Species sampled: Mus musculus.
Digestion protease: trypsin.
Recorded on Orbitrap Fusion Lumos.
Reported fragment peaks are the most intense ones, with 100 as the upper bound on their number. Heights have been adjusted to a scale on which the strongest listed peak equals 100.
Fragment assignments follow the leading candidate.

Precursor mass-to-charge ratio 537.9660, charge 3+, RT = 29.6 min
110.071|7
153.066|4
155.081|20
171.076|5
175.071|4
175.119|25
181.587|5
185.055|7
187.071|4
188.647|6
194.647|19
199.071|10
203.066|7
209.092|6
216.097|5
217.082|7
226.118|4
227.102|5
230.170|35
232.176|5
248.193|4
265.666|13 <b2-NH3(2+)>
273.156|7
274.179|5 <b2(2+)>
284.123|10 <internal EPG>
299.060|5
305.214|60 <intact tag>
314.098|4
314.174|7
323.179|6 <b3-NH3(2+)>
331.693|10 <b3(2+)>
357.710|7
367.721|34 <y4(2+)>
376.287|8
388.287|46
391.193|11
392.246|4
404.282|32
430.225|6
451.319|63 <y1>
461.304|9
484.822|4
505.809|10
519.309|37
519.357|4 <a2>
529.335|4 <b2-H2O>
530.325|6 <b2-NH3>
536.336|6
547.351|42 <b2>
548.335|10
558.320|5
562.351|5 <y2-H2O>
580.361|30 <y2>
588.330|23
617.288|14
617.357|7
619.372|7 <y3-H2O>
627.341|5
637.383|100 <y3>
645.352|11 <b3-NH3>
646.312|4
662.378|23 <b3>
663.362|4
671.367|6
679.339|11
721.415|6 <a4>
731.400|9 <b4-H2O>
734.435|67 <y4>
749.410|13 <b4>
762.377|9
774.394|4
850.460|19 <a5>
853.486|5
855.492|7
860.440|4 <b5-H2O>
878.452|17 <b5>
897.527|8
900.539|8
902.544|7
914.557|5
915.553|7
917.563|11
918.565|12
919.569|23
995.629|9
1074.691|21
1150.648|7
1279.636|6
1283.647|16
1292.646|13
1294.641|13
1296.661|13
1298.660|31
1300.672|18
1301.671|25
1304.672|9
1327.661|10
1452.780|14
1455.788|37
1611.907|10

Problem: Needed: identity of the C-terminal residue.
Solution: That is lysine (K).

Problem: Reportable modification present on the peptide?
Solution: Yes, the peptide has a TMTpro tag on K2 and a TMTpro tag on K9.

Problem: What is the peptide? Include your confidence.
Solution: {"NK[TMTpro]DSEPGEK[TMTpro]": "99%"}